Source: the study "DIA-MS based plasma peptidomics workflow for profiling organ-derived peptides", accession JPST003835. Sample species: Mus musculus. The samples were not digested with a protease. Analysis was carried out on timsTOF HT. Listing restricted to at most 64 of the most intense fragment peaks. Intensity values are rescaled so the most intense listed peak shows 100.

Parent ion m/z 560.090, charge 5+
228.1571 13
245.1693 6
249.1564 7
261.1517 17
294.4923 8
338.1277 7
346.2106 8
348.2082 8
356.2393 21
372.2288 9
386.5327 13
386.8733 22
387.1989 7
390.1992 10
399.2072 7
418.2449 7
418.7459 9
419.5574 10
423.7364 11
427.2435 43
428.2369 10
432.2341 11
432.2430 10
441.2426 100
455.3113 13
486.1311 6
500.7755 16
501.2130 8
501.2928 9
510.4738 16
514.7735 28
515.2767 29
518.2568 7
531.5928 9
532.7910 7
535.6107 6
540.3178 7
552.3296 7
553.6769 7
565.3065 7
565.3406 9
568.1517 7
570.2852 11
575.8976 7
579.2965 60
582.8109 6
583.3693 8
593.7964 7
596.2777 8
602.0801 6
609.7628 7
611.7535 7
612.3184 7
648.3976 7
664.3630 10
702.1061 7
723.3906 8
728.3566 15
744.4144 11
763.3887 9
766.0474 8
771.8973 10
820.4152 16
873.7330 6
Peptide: RAKVAMSHFEPSEYIRYDLLEKN
Estimated confidence: 0.90
Share of listed intensity explained: 46%; Bond coverage: 9 of 22; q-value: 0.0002; Protein match: Aconitate hydratase, mitochondrial (Aco2, Q99KI0); Protein's organism: Mus musculus; Observed mass: 2795.414 Da; Order not shown by the fragments: R1-K3, A5-S7, S12-L20, K22-N23
Fragment assignments: 228.1571: b4++ | 261.1517: y2 | 294.4923: b8+++ | 356.2393: b3 | 386.5327: b10+++ | 390.1992: y3 | 432.2341: b8-H2O++ | 441.2426: b8++ | 455.3113: b4 | 514.7735: b9++ | 515.2767: b9++ isotope | 570.2852: b10-H2O++ | 579.2965: b10++ | 744.4144: b7 | 771.8973: y12++ | 820.4152: y13++